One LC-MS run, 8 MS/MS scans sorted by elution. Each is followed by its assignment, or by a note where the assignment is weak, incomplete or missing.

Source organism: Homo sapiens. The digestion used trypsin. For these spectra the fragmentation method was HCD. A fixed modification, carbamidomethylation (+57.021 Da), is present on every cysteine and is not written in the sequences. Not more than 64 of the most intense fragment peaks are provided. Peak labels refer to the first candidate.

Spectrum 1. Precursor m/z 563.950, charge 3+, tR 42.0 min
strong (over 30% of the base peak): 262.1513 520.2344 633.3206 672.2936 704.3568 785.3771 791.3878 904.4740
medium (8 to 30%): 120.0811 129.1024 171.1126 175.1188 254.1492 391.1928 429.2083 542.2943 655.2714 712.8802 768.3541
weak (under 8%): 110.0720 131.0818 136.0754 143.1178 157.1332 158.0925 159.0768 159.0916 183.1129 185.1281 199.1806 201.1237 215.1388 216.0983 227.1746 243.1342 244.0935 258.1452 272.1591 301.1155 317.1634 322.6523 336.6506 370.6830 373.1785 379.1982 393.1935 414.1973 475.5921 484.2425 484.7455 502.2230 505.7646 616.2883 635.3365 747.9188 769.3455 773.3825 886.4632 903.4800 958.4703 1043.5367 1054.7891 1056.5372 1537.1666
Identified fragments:
- y1, 175.1188
- y2, 262.1513
- y3, 391.1928
- y4, 520.2344
- y5, 633.3206
- y5^2, 317.1634
- y6, 704.3568
- y7, 791.3878
- y8, 904.4740
- b2, 244.0935
- b6, 672.2936
- b6^2, 336.6506
- b7, 785.3771
- b7^2, 393.1935
- b10, 1056.5372
- y1-17, 158.0925
- y3-18, 373.1785
- y4-18, 502.2230
- y5-17, 616.2883
- y7-18, 773.3825
- y8-18, 886.4632
- b6-17, 655.2714
- b7-17, 768.3541
- b9-18^2, 484.2425
- a2, 216.0983
- int SA-28, 131.0818
- int AL-28, 157.1332
- int SA, 159.0768
- int LS-18, 183.1129
- int AL, 185.1281
- int LL-28, 199.1806
- int LS, 201.1237
- int IE-28, 215.1388
- int LL, 227.1746
- int IE, 243.1342
- int LSA-18, 254.1492
- int EK, 258.1452
- int LSA, 272.1591
- int DNA, 301.1155
- int DNAL, 414.1973
- int KDNA, 429.2083
- b9-18^2 13C, 484.7455
Assignment: NEKDNALLSAIEESR selected as M+1 - high, 90%

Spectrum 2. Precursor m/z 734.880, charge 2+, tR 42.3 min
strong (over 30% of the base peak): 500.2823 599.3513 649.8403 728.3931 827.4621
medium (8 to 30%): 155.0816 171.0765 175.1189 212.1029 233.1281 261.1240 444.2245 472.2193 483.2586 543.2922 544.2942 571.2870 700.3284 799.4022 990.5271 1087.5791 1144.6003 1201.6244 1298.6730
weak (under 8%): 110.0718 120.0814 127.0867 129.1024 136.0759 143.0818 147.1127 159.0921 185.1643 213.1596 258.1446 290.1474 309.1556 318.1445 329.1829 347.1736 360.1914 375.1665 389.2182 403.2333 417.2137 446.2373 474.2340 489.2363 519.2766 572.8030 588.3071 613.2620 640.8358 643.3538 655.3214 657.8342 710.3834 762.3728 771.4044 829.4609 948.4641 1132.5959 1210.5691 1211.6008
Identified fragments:
- y1, 175.1189
- y2, 290.1474
- y3, 403.2333
- y4, 500.2823
- y5, 599.3513
- y6, 728.3931
- y7, 827.4621
- y8, 990.5271
- y9, 1087.5791
- y9^2, 544.2942
- y10, 1144.6003
- y10^2, 572.8030
- y11, 1201.6244
- y12, 1298.6730
- y12^2, 649.8403
- b1, 171.0765
- y4-17, 483.2586
- y6-18, 710.3834
- y12-18^2, 640.8358
- a1, 143.0818
- int PG-28, 127.0867
- int PG, 155.0816
- int PGG, 212.1029
- int PY-28, 233.1281
- int PY, 261.1240
- int PGGP, 309.1556
- int GPY, 318.1445
- int PYV, 360.1914
- int GGPY, 375.1665
- int GPYV, 417.2137
- int PGGPY, 472.2193
- int PYVE, 489.2363
- int PGGPYV, 571.2870
- int PYVEV, 588.3071
- immonium Y, 136.0759
Assignment: (+42.01)-QPGGPYVEVPLDR - high, 90%

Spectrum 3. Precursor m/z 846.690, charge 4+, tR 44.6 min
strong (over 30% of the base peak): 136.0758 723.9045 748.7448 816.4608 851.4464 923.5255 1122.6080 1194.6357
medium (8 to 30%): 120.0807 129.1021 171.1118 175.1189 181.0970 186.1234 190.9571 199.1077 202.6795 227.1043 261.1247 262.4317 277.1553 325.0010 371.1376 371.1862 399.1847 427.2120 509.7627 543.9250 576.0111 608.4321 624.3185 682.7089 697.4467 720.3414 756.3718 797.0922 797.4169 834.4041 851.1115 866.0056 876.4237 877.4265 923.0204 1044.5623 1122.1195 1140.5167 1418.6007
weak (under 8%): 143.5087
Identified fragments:
- y1, 175.1189
- y12^2, 723.9045
- y14^2, 816.4608
- y15^2, 866.0056
- y16^2, 923.0204
- y20^2, 1122.1195
- b2, 199.1077
- b11, 1140.5167
- b2-18, 181.0970
- a2, 171.1118
- int PTAE, 399.1847
- immonium Y, 136.0758
- y16^2 13C, 923.5255
Assignment: TPYSDGVLYGSPTAENVGKPTIIEITAYNRR selected as M+1 - low, 45%; alternatively TPYSDGVLYGSPTAEN(+0.98)VGKPTIIEITAYNRR - very low, 15%
Either deamidation, or the instrument picked a heavier isotope.

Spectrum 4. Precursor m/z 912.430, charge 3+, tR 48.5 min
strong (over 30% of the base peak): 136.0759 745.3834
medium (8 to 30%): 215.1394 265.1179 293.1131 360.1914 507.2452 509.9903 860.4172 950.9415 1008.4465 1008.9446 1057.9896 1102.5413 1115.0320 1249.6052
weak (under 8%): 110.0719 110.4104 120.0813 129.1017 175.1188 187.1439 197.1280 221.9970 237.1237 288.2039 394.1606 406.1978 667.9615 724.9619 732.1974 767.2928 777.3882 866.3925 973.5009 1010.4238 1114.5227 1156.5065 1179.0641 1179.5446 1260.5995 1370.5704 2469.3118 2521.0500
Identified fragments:
- y1, 175.1188
- y2, 288.2039
- y7, 745.3834
- y8, 860.4172
- y9, 973.5009
- y10, 1102.5413
- y11, 1249.6052
- y17^2, 950.9415
- y18^2, 1008.4465
- y19^2, 1057.9896
- y20^2, 1114.5227
- y21^2, 1179.0641
- y22^2, 1260.5995
- b2, 215.1394
- b4, 507.2452
- b2-18, 197.1280
- b3-18, 360.1914
- a2, 187.1439
- int TY-28, 237.1237
- int TY, 265.1179
- int YE, 293.1131
- int TYE, 394.1606
- int YEI, 406.1978
- immonium H, 110.0719
- immonium F, 120.0813
- immonium Y, 136.0759
- y18^2 13C, 1008.9446
- y20^2 13C, 1115.0320
Assignment: LTYEIVDGNDDHLFEIDPSSGEIR selected as M+1 - high, 90%

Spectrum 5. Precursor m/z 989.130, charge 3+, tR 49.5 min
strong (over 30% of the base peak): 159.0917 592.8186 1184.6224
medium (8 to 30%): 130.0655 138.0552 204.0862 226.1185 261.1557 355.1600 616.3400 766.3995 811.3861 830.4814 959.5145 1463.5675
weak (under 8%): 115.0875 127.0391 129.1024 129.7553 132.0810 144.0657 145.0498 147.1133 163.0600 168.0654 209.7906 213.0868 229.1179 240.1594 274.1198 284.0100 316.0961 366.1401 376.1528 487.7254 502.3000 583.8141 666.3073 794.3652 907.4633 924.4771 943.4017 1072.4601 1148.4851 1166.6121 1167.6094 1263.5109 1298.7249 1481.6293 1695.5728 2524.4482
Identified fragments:
- y1, 147.1133
- y2, 261.1557
- y4, 502.3000
- y5, 616.3400
- y7, 830.4814
- y8, 959.5145
- y10, 1184.6224
- y10^2, 592.8186
- b2, 229.1179
- b11, 1148.4851
- b12, 1263.5109
- y1-18, 129.1024
- y10-18, 1166.6121
- y10-17, 1167.6094
- y10-18^2, 583.8141
- b14-18, 1463.5675
- int PQ, 226.1185
- int SW, 274.1198
- int PQE, 355.1600
- immonium W, 159.0917
Assignment: VEMGTSSQNDVDMSWIPQETLNQINK selected as M+1 - high, 90%

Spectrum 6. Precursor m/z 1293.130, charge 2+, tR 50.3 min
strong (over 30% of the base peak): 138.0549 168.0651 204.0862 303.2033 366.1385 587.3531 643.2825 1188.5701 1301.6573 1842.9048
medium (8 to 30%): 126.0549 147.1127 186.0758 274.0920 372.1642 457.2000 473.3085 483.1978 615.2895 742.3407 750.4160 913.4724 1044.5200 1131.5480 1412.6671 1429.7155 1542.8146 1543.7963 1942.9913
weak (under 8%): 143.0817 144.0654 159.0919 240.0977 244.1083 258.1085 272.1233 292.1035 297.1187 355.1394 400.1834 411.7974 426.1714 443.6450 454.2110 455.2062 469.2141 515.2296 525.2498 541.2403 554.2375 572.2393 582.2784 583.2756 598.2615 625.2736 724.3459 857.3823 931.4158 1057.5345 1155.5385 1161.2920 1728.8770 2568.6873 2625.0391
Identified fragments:
- y1, 147.1127
- y3, 303.2033
- y5, 473.3085
- y6, 587.3531
- y7, 750.4160
- y8, 913.4724
- y9, 1044.5200
- y10, 1131.5480
- y11, 1188.5701
- y12, 1301.6573
- y13, 1429.7155
- y14, 1542.8146
- y17, 1842.9048
- b2, 143.0817
- b3, 272.1233
- b4, 400.1834
- b5, 457.2000
- b6, 643.2825
- b8, 857.3823
- b11, 1155.5385
- b6-18, 625.2736
- b7-18, 724.3459
- a6, 615.2895
- int EQ-18, 240.0977
- int GW, 244.1083
- int EQ, 258.1085
- int QGW, 372.1642
- immonium W, 159.0919
Assignment: AAEQGWVDGQLQLGSMYYNGIGVK selected as M+1 - high, 90%

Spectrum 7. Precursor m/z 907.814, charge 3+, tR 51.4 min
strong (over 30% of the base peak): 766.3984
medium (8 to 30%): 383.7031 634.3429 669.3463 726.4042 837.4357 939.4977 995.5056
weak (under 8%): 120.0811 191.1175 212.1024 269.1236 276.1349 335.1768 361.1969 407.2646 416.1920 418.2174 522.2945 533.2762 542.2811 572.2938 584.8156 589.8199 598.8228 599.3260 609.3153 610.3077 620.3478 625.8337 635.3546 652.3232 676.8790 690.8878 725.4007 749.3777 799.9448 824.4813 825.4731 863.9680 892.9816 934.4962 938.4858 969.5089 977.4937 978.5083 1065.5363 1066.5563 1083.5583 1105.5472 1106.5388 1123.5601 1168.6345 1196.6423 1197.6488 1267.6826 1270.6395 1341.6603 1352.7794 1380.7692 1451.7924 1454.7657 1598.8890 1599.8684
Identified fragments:
- y2, 361.1969
- y4, 572.2938
- y5, 669.3463
- y5^2, 335.1768
- y6, 766.3984
- y6^2, 383.7031
- y7, 837.4357
- y8, 938.4858
- y9, 995.5056
- y10, 1123.5601
- y11, 1270.6395
- y12, 1341.6603
- y13, 1454.7657
- b3, 418.2174
- b6, 725.4007
- b7, 824.4813
- b8, 939.4977
- b10, 1083.5583
- b10^2, 542.2811
- b11, 1196.6423
- b11^2, 598.8228
- b12, 1267.6826
- b12^2, 634.3429
- b13, 1380.7692
- b13^2, 690.8878
- b14, 1451.7924
- b14^2, 726.4042
- b15, 1598.8890
- b15^2, 799.9448
- b16^2, 863.9680
- b19^2, 978.5083
- y5-17, 652.3232
- y6-17, 749.3777
- y9-18, 977.4937
- y10-18, 1105.5472
- y10-17, 1106.5388
- b10-18, 1065.5363
- b10-18^2, 533.2762
- b11-18^2, 589.8199
- b12-17^2, 625.8337
- b18-17^2, 934.4962
- b19-18^2, 969.5089
- b21-18^2, 1066.5563
- int NP, 212.1024
- int FQ, 276.1349
- int PPLV, 407.2646
- int PPLVN(+0.98), 522.2945
- immonium F, 120.0811
- b11^2 13C, 599.3260
- b11 13C, 1197.6488
Assignment: FRNPPLVN(+0.98)GSLALAFQGTAPPPNWR - very high, 99%

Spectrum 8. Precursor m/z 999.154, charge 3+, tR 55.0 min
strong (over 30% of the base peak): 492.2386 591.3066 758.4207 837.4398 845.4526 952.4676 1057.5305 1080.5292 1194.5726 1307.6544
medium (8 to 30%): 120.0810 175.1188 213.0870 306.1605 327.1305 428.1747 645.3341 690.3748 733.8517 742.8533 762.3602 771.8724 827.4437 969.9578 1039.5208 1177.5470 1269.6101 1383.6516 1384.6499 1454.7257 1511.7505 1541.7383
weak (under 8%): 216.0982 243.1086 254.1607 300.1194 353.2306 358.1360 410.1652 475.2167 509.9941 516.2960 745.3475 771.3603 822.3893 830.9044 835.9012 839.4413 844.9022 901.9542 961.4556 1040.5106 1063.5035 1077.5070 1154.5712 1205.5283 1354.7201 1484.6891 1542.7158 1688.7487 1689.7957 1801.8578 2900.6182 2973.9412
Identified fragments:
- y1, 175.1188
- y2, 306.1605
- y3, 492.2386
- y4, 591.3066
- y5, 690.3748
- y6, 837.4398
- y7, 952.4676
- y8, 1080.5292
- y9, 1194.5726
- y10, 1307.6544
- y11, 1454.7257
- y12, 1511.7505
- y16^2, 969.9578
- b2, 254.1607
- b3, 353.2306
- b4, 516.2960
- b5, 645.3341
- b6, 758.4207
- b7, 845.4526
- b9, 1057.5305
- b10, 1154.5712
- b11, 1269.6101
- b12, 1383.6516
- b13, 1484.6891
- b13^2, 742.8533
- b14, 1541.7383
- b14^2, 771.3603
- b15^2, 844.9022
- b16, 1801.8578
- y3-17, 475.2167
- y8-17, 1063.5035
- y9-17, 1177.5470
- y16-17^2, 961.4556
- b7-18, 827.4437
- b9-18, 1039.5208
- b9-17, 1040.5106
- b13-18^2, 733.8517
- b14-18^2, 762.3602
- b15-18^2, 835.9012
- int PD, 213.0870
- int NT, 216.0982
- int NQ, 243.1086
- int SPD, 300.1194
- int PN(+0.98)N, 327.1305
- int NQD, 358.1360
- int PN(+0.98)NT, 428.1747
- immonium F, 120.0810
- b12 13C, 1384.6499
Assignment: RPVYELSPDPN(+0.98)NTGFINQDFVVWMR - very high, 98%